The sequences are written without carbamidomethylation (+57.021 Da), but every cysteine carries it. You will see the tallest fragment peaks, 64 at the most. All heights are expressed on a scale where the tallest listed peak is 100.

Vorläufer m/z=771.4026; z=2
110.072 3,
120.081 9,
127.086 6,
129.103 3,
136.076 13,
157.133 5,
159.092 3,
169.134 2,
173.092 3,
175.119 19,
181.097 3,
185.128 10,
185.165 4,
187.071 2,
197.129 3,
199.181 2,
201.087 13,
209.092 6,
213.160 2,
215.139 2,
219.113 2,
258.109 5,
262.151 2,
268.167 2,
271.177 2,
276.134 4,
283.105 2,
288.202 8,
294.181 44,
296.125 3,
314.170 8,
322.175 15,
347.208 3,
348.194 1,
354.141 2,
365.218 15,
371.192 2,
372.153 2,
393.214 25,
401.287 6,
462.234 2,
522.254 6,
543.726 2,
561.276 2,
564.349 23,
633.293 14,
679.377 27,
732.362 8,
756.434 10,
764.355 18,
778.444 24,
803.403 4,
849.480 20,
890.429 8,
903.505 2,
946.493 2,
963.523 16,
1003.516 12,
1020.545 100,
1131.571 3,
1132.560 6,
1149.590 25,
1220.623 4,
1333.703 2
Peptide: (pyro)-QPLAEGNAVDYLIR
Probability: 99%
Mods: cyclisation to pyroglutamate on the N-terminus; Elemental formula: C69H108N18O22; Monoisotopic mass: 1540.7886 Da; Matched intensity: 82%; Cleavages seen: 12 of 13; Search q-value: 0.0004; Precursor neutral mass: 1540.791 Da
Fragment annotation:
110.072 3 <n/a>,
120.081 9 <n/a>,
127.086 6 <n/a>,
129.103 3 <n/a>,
136.076 13 <imm Y>,
157.133 5 <int. LA-CO>,
159.092 3 <n/a>,
169.134 2 <n/a>,
173.092 3 <int. AE-CO>,
175.119 19 <y1>,
181.097 3 <a2>,
185.128 10 <int. LA>,
185.165 4 <n/a>,
187.071 2 <int. EG>,
197.129 3 <n/a>,
199.181 2 <n/a>,
201.087 13 <int. AE>,
209.092 6 <b2>,
213.160 2 <n/a>,
215.139 2 <n/a>,
219.113 2 <n/a>,
258.109 5 <int. AEG>,
262.151 2 <n/a>,
268.167 2 <n/a>,
271.177 2 <y2-NH3>,
276.134 4 <n/a>,
283.105 2 <n/a>,
288.202 8 <y2>,
294.181 44 <a3>,
296.125 3 <n/a>,
314.170 8 <int. LAE>,
322.175 15 <b3>,
347.208 3 <n/a>,
348.194 1 <n/a>,
354.141 2 <n/a>,
365.218 15 <a4>,
371.192 2 <int. LAEG>,
372.153 2 <int. AEGN>,
393.214 25 <b4>,
401.287 6 <y3>,
462.234 2 <n/a>,
522.254 6 <b5>,
543.726 2 <n/a>,
561.276 2 <n/a>,
564.349 23 <y4>,
633.293 14 <n/a>,
679.377 27 <y5>,
732.362 8 <n/a>,
756.434 10 <n/a>,
764.355 18 <b8>,
778.444 24 <y6>,
803.403 4 <n/a>,
849.480 20 <y7>,
890.429 8 <n/a>,
903.505 2 <n/a>,
946.493 2 <y8-NH3>,
963.523 16 <y8>,
1003.516 12 <y9-NH3>,
1020.545 100 <y9>,
1131.571 3 <y10-H2O>,
1132.560 6 <y10-NH3>,
1149.590 25 <y10>,
1220.623 4 <y11>,
1333.703 2 <y12>

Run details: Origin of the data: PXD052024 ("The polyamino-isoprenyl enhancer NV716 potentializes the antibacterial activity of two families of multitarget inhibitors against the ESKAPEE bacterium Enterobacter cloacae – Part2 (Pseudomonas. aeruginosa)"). The sample comes from Pseudomonas aeruginosa BWHPSA046. Sample conditions: strain: PAO1; material: total cell lysate; extract: streptavidin enrichment of desthiobiotin-clicked proteins. Peptides were generated by digestion with trypsin. Data acquired on Q Exactive Plus. Fragments with a clear isotope pattern were recalculated as singly charged ions.